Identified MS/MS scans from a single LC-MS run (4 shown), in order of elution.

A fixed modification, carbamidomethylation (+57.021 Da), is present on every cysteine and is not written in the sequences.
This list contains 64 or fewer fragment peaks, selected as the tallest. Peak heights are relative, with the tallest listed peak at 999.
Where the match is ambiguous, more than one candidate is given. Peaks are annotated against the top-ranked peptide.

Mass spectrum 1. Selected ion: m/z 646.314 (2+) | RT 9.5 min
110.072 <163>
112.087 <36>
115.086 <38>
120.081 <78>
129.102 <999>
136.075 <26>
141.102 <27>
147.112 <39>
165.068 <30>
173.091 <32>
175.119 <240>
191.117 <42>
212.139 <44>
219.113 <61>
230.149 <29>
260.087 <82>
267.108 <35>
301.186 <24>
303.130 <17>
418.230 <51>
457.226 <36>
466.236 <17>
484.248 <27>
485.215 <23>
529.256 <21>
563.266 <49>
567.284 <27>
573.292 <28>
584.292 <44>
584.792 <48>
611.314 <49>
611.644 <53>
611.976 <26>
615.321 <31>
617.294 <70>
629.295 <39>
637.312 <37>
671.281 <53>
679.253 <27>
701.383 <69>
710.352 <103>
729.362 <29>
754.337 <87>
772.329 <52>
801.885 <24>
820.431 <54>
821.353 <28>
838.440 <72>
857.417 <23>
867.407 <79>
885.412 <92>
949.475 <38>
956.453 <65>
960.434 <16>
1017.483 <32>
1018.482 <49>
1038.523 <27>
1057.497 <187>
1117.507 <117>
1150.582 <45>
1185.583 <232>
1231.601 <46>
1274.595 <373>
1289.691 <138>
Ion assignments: y1 +R = 175.119, y4 +QME = 563.266, y6 +EE = 821.353, b5 = 729.362, b6 +Q = 857.417, b8 +ME = 1117.507, y7-NH3 = 960.434, parent-H2O²⁺ = 637.312, imm(R-NH3) = 112.087
Proposed sequence: KWREEQMER [90%]
Monoisotopic mass: 1290.6139 Da | Intensity explained: 12% | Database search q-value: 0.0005 | Species: Homo sapiens | Residues the ladder does not order: K1-R3, M7-E8

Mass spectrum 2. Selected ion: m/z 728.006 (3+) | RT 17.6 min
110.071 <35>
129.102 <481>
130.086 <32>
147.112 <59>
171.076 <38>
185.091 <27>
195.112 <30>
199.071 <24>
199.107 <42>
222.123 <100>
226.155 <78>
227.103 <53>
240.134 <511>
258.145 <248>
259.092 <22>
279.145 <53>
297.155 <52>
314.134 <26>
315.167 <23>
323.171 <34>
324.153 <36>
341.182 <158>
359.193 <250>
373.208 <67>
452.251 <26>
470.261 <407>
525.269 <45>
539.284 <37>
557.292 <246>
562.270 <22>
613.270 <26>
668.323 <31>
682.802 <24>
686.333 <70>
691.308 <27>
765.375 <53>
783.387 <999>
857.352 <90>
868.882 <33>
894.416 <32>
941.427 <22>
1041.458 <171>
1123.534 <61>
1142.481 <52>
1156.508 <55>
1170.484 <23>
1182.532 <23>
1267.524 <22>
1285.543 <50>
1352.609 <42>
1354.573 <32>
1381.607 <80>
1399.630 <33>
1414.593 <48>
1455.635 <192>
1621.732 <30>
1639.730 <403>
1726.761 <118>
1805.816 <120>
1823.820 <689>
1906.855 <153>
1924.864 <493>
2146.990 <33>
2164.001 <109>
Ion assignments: y1 +K = 147.112, y3 +PE = 373.208, y4 +P = 470.261, y5 +S = 557.292, y6 +E = 686.333, y7 +P = 783.387, y10 +DEE = 1156.508, y11 +E = 1285.543, y12 +E = 1414.593, y14 +PK = 1639.730, y15 +S = 1726.761, y16 +P = 1823.820, y17 +T = 1924.864, b2 +EK = 258.145, b3 +T = 359.193, b12 = 1399.630, b17 = 1906.855, y1-H2O = 129.102, y1-NH3 = 130.086, y4-H2O = 452.251, y5-H2O = 539.284, y6-H2O = 668.323, y7-H2O = 765.375, y8-H2O = 894.416, y11-H2O = 1267.524, y14-H2O = 1621.732, y16-H2O = 1805.816, b2-H2O = 240.134, b3-H2O = 341.182, b5-H2O = 525.269, b10-H2O = 1123.534, b10-H2O²⁺ = 562.270, b12-H2O = 1381.607, b12-H2O²⁺ = 691.308, internal-PS = 185.091, internal-PP = 195.112, internal-TP = 199.107, internal-PK = 226.155, internal-EP = 227.103, internal-EE = 259.092, internal-PES = 314.134, internal-PPE = 324.153
Proposed sequence: EKTPSPKEEDEEPESPPEK [99%]
Monoisotopic mass: 2180.9961 Da | Intensity explained: 84% | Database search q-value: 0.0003 | Species: Homo sapiens | Residues the ladder does not order: E1-K2, P6-K7, D10-E12

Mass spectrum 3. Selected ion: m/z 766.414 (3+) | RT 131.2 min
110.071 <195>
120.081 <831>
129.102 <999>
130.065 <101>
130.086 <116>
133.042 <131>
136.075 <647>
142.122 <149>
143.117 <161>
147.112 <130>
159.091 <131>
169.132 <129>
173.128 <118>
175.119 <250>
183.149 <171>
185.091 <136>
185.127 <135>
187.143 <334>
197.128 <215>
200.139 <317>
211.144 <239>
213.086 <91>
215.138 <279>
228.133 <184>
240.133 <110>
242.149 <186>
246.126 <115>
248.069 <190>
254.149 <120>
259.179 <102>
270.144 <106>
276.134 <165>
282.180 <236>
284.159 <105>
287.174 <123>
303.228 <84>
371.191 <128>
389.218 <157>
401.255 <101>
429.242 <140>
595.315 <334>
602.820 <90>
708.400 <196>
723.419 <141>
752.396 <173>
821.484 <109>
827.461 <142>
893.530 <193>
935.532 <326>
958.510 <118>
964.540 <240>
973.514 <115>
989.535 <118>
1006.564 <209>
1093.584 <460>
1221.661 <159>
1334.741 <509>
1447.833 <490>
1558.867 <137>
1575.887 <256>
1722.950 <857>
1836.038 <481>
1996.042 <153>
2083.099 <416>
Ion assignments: y1 +R = 175.119, y5 = 595.315, y6 +K = 723.419, y8 +GI = 893.530, y9 +A = 964.540, y10 +E = 1093.584, y11 +Q = 1221.661, y12 +L = 1334.741, y13 +L = 1447.833, y14 +Q = 1575.887, y15 +F = 1722.950, y16 +I = 1836.038, y17 +C = 1996.042, y18 +S = 2083.099, b2 +IT = 215.138, y11-NH3²⁺ = 602.820, y14-NH3 = 1558.867, y17-H2O²⁺ = 989.535, b2-H2O = 197.128, b3-H2O = 284.159, a2 = 187.143, internal-QL = 242.149, internal-SC = 248.069, internal-FQ = 276.134, internal-LQE = 371.191, internal-IFQ = 389.218, imm(F) = 120.081, imm(C(cam)) = 133.042
Proposed sequence: ITSCIFQLLQEAGIKTAFTR [99%]
Monoisotopic mass: 2296.2249 Da | Intensity explained: 54% | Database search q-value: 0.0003 | Species: Homo sapiens | Residues the ladder does not order: I1-T2, G13-I14, T16-T19

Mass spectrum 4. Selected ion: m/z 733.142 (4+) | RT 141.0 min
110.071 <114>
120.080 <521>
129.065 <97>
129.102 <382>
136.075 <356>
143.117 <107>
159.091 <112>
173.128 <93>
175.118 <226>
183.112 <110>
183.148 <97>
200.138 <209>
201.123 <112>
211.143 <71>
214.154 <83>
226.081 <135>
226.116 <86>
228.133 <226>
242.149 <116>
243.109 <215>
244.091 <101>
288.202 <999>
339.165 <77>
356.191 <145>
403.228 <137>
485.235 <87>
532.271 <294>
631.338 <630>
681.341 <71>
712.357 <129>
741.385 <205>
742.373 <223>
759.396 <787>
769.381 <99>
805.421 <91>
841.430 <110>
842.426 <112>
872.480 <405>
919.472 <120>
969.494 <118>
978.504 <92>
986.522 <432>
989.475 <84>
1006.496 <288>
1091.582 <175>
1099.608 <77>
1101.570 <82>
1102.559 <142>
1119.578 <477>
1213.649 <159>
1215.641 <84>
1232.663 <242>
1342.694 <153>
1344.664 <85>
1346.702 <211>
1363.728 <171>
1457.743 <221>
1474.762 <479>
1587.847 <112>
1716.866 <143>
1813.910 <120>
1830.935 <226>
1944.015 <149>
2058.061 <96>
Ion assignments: y1 +R = 175.118, y2 +I = 288.202, y3 +D = 403.228, y4 +E = 532.271, y5 +V = 631.338, y6 +Q = 759.396, y7 +I = 872.480, y8 +N = 986.522, y9 +L = 1099.608, y10 +N = 1213.649, y11 +E = 1342.694, b2 +IP = 211.143, b7 = 805.421, b8 +N = 919.472, b9 +S = 1006.496, b10 +L = 1119.578, b11 +I = 1232.663, b12 +N = 1346.702, b13 +Q = 1474.762, b14 +I = 1587.847, b16 +EN = 1830.935, b17 +L = 1944.015, b18 +N = 2058.061, y6-H2O = 741.385, y6-NH3 = 742.373, y8-NH3 = 969.494, b9-NH3 = 989.475, b10-H2O = 1101.570, b10-NH3 = 1102.559, b11-NH3 = 1215.641, b13-NH3 = 1457.743, b16-NH3 = 1813.910, a2 = 183.148, a9 = 978.504, a10 = 1091.582, internal-SL-CO = 173.128, internal-SL-H2O = 183.112, internal-IN-CO = 200.138, internal-SL = 201.123, internal-QI-CO = 214.154, internal-EN-H2O = 226.081, internal-IN = 228.133, internal-QI = 242.149, internal-NQ = 243.109, internal-EN = 244.091, internal-INQ = 356.191, internal-NQIE = 485.235, imm(F) = 120.080
Proposed sequence: IPGFKFDNSLINQIENLNIQVEDIR [99%]
Monoisotopic mass: 2928.5345 Da | Intensity explained: 83% | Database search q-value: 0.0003 | Species: Homo sapiens | Residues the ladder does not order: I1-P2, G3-D7

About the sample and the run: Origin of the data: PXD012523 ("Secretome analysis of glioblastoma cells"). The biological source of the sample is Homo sapiens. The study asks which proteins glioblastoma cells secrete under hypoxia in a PERK-dependent way. Conditioned serum-free media from LN308 cells were collected after 72 h under hypoxia or normoxia, with or without the PERK inhibitor GSK2606414, and analysed by label-free shotgun proteomics. Recorded for this sample: strain: LN308 glioblastoma cell line; material: conditioned medium (secretome); medium: serum-free DMEM; extract: ethanol-precipitated proteins, tryptic digest. Peptides were produced with trypsin as the protease. These spectra were measured on Q Exactive.